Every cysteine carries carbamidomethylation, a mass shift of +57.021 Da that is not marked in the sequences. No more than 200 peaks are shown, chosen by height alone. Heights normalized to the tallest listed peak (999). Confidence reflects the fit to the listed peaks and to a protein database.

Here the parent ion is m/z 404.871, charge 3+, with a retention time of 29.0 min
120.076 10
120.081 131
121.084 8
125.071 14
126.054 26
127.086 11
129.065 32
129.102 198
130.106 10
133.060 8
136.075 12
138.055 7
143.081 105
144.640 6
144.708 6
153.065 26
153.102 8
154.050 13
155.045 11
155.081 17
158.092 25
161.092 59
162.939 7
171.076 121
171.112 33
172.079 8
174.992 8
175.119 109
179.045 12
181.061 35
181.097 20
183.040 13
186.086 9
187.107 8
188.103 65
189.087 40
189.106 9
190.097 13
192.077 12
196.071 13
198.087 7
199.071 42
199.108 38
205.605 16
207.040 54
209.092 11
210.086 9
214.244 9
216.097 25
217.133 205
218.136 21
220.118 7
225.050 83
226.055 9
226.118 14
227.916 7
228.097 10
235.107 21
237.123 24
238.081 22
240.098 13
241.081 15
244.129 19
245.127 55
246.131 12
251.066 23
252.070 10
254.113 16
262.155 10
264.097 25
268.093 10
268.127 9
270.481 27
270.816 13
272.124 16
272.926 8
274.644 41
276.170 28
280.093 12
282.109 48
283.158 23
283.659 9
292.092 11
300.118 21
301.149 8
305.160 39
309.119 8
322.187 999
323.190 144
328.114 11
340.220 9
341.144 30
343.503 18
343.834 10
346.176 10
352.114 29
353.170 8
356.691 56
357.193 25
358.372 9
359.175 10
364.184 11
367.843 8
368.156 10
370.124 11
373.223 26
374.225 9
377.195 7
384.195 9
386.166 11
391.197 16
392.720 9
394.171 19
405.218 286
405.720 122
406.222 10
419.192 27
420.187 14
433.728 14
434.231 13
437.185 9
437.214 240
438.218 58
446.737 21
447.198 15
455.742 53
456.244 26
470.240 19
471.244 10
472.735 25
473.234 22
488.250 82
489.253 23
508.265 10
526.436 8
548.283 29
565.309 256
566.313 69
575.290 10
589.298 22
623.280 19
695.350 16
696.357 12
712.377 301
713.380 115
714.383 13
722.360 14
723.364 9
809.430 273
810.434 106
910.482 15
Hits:
  NTSTPFKDFR | confident
Elemental formula: C54H81N15O17
Share of listed intensity explained: 66%
Cleavages seen: 8 of 9
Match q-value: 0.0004
Residues whose order the peaks leave open: N1-T2
Peak labels: 322.187: y2 | 712.377: y5 | 809.430: y6 | 565.309: y4 | 437.214: y3 | 217.133: int. PF-CO | 323.190: y2 isotope | 120.081: imm. F | 171.076: int. TS-H2O | 713.380: y5 isotope | 175.119: y1 | 810.434: y6 isotope | 488.250: int. PFKD | 566.313: y4 isotope | 188.103: a2 | 161.092: int. TS-CO | 438.218: y3 isotope | 356.691: y5++ | 245.127: int. PF | 455.742: y7++ | 199.071: b2-NH3 | 274.644: y4-NH3++ | 189.087: int. TS | 305.160: y2-NH3 | 199.108: int. TP | 171.112: int. TP-CO | 548.283: y4-NH3 | 276.170: int. FK | 373.223: int. PFK | 456.244: y7++ isotope | 158.092: y1-NH3 | 357.193: y5++ isotope | 216.097: b2 | 283.158: y4++ | 489.253: int. PFKD isotope | 218.136: int. PF-CO isotope | 446.737: y7-H2O++ | 181.097: int. TP-H2O | 244.129: int. KD | 695.350: y5-NH3 | 391.197: int. FKD | 910.482: y7 | 420.187: y3-NH3 | 714.383: y5 2nd isotope | 246.131: int. PF isotope | 696.357: y5-NH3 isotope | 386.166: b4-H2O | 346.176: int. TPF | 189.106: a2 isotope | 283.659: y4++ isotope | 374.225: int. PFK isotope | 121.084: imm. F isotope | 172.079: int. TS-H2O isotope | 198.087: b2-H2O

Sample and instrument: The digestion used trypsin. Instrument for these spectra: Orbitrap Fusion.